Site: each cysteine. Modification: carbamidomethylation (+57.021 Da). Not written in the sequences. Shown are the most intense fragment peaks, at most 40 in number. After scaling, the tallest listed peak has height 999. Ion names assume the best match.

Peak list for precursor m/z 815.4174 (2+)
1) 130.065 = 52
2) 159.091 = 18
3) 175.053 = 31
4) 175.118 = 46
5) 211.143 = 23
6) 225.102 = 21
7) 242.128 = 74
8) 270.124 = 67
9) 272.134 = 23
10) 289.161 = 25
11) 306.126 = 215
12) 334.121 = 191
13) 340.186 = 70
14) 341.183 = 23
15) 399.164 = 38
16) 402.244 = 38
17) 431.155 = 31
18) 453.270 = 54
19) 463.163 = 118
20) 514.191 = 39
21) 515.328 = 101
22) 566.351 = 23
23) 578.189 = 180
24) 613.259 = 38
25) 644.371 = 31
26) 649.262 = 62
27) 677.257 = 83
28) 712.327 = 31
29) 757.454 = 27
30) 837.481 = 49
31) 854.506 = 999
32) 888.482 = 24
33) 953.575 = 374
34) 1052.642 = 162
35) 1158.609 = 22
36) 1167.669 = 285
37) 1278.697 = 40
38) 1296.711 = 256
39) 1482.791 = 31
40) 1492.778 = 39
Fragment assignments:
| m/z | ion |
|---|---|
| 159.091 | W immonium |
| 175.118 | y_1 |
| 270.124 | b_2-CH4SO |
| 272.134 | y_2-NH3 |
| 289.161 | y_2 |
| 306.126 | a_2 |
| 334.121 | b_2 |
| 340.186 | internal PVE(+14.02) |
| 399.164 | b_3-CH4SO |
| 402.244 | y_3 |
| 431.155 | internal WED |
| 453.270 | internal PVE(+14.02)I |
| 463.163 | b_3 |
| 514.191 | b_4-CH4SO |
| 515.328 | y_4 |
| 566.351 | internal PVE(+14.02)II |
| 578.189 | b_4 |
| 613.259 | b_5-CH4SO |
| 649.262 | a_5 |
| 677.257 | b_5 |
| 712.327 | b_6-CH4SO |
| 757.454 | y_6 |
| 837.481 | y_7-NH3 |
| 854.506 | y_7 |
| 953.575 | y_8 |
| 1052.642 | y_9 |
| 1167.669 | y_10 |
| 1278.697 | y_11-H2O |
| 1296.711 | y_11 |
| 1482.791 | y_12 |
Rank 1: M(+15.99)WEDVVPVE(+14.02)IINR
Posterior probability: 55%
Measured neutral mass: 1628.820 Da

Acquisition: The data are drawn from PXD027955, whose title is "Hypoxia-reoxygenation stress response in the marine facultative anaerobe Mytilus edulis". Taxonomy: Mytilus edulis. Recorded for this sample: material: digestive gland mitochondria; extract: phosphoprotein enrichment; treatment: normoxic control. Proteolysis: trypsin. Measurements were performed with Q Exactive as the instrument.